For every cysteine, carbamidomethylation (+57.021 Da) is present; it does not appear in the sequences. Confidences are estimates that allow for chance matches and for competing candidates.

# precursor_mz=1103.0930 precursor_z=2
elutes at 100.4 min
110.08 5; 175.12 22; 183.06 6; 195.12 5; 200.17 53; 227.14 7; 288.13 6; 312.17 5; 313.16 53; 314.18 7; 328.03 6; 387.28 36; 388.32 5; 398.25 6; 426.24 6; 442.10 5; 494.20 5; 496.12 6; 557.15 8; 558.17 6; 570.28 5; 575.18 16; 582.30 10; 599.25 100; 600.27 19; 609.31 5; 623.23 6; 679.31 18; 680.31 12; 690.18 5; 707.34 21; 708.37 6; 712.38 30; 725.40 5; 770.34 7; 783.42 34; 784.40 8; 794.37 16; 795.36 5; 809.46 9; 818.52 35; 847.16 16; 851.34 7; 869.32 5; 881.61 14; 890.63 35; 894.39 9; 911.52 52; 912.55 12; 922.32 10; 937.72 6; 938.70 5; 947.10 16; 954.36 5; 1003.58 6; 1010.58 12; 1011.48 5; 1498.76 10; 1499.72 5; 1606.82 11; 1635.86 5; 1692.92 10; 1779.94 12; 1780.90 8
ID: AQLISGHSCQLVQALPDVIR, 0.99
Modified residues: only the fixed ones | Theoretical neutral mass: 2204.1736 Da | Mass error: -1.0 ppm | Taxon: Mus musculus | Neutral mass: 2204.171 Da
Peak identities:
599.25 → y5+
313.16 → b3+
200.17 → b2+
911.52 → y8+
387.28 → y3+
890.63 → y16++
818.52 → y14++
783.42 → y7+
712.38 → y6+
175.12 → y1+
707.34 → b7+
600.27 → y5+ 13C
679.31 → a7+
947.10 → y17++
794.37 → b8+
847.16 → y15++
881.61 → y16-H2O++
1010.58 → y9+
1779.94 → y16+
912.55 → y8+ 13C
1606.82 → b15+
582.30 → y5-NH3+
1692.92 → y15+
1498.76 → y13+
809.46 → y14-H2O++
894.39 → y8-NH3+
1780.90 → y16+ 13C
784.40 → y7+ 13C
288.13 → y2+
426.24 → b4+
183.06 → b2-NH3+
1003.58 → y18++
398.25 → a4+
496.12 → b5-NH3+
708.37 → b7+ 13C
795.36 → b8+ 13C
954.36 → b9+
570.28 → b6+
110.08 → Imm-H
1011.48 → y9+ 13C
1499.72 → y13+ 13C
388.32 → y3+ 13C
1635.86 → y14+

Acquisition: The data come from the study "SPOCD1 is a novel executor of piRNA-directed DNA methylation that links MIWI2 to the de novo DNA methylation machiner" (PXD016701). The sample was sourced from Mus musculus. Sample conditions: material: foetal testis; time: embryonic day 16.5; genotype: Spocd1 HA-tagged (Spocd1HA/+); treatment: benzonase; extract: anti-HA immunoprecipitation. Proteolytic enzyme: trypsin. MS/MS on Orbitrap Fusion Lumos, fragmentation by HCD. Fragment tolerance: 0.5 m/z.